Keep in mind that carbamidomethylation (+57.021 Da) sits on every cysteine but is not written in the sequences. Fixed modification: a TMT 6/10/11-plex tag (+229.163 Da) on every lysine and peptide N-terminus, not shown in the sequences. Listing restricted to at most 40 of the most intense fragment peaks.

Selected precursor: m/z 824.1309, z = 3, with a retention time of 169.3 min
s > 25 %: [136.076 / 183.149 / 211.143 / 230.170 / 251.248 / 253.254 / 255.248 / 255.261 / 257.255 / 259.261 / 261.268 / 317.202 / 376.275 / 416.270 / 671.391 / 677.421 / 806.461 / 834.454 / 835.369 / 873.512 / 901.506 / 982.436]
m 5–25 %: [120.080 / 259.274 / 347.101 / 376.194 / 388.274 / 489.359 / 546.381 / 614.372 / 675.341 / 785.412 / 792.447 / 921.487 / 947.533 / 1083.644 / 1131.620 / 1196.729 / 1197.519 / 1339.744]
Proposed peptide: RFPDGVPLIDPIEDMGIK
Match confidence: 0.90
Close rivals: none
Formula: C107[13C]8H186N24[15N]2O31S; Bond coverage: 8 of 17; Protein: Exosome RNA helicase MTR4 (MGAL_10B002347, A0A8B6GN42); Species: Mytilus galloprovincialis; Order not shown by the fragments: R1-V6, P7-D10, P11-I12
Explained peaks: [(120.080, "immonium F"), (230.170, "tag ion"), (376.275, "y1"), (489.359, "y2"), (546.381, "y3"), (677.421, "y4"), (785.412, "b5-17"), (792.447, "y5"), (873.512, "a6"), (901.506, "b6"), (921.487, "y6"), (1131.620, "y8"), (1339.744, "b10")]

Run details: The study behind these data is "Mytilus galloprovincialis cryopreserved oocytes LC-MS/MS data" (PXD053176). The sample is from Mytilus galloprovincialis. The sample: material: oocytes; multiplexed conditions: seawater control, DMSO 1.5 M, ethylene glycol 1.5 M, each cryoprotectant with flash freezing or monitored slow freezing; fraction: 5. The protease used was trypsin. These spectra were measured on LTQ Orbitrap Elite.